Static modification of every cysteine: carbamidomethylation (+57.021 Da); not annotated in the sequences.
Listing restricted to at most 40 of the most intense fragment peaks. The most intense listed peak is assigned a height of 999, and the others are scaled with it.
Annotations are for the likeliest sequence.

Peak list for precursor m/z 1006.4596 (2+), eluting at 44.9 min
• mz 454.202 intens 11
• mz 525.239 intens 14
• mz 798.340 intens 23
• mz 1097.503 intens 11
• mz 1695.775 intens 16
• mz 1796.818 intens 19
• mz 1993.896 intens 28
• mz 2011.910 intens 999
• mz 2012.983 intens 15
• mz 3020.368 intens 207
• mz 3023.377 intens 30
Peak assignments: [(454.20, "b4"), (525.24, "b5"), (798.34, "y7"), (1097.50, "y9"), (1695.78, "y15"), (1796.82, "y16"), (2011.91, "precursor")]
Top hit: SQTHASTTTWLGGYDCVK - very likely, 90%
Modified residues: only the fixed ones
Molecular formula: C86H130N24O30S
Theoretical neutral mass: 2010.9105 Da
Protein: Galactose-specific lectin nattectin-like (LOC109058398, A0A8C1NTK1)
Neutral mass: 2010.905 Da
Order not shown by the fragments: S1-Q2, S6-T9, W10-L11, G12-K18

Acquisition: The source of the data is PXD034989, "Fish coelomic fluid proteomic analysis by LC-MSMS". Digest: trypsin. Instrument for these spectra: timsTOF Pro.